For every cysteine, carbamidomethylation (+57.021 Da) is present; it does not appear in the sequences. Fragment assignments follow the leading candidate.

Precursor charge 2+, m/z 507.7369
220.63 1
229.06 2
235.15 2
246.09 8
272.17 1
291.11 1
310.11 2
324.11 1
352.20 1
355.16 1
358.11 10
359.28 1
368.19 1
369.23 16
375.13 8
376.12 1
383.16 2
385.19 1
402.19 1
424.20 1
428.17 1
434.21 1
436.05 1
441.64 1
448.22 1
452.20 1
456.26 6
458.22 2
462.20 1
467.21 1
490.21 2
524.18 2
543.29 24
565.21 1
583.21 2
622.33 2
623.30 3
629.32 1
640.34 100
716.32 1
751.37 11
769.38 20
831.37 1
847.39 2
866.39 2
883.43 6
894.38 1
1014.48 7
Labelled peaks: 272.17 = y2, 369.23 = y3, 456.26 = y4, 543.29 = y5, 640.34 = y6, 769.38 = y7, 385.19 = y7^2+, 883.43 = y8, 246.09 = b2, 375.13 = b3, 352.20 = y3-NH3, 622.33 = y6-H2O, 623.30 = y6-NH3, 751.37 = y7-H2O, 866.39 = y8-NH3, 229.06 = b2-NH3, 358.11 = b3-NH3
Suggested sequence: MNEPSSPPR (0.99)
Intensity explained: 82%
Bond coverage: 7 of 8
Source protein: DUF2842 domain-containing protein (CCNA_01435, A0A0H3C9C9)
Position in protein: 1-9
Species: Caulobacter vibrioides
Measured neutral mass: 1013.459 Da
Order taken from the database: P8-R9

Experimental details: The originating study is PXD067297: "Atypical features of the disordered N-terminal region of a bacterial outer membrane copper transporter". Sample origin: Caulobacter vibrioides NA1000. Sample conditions: strain: NA1000; medium: PYE. Digestion was done with trypsin. Source instrument: timsTOF Pro.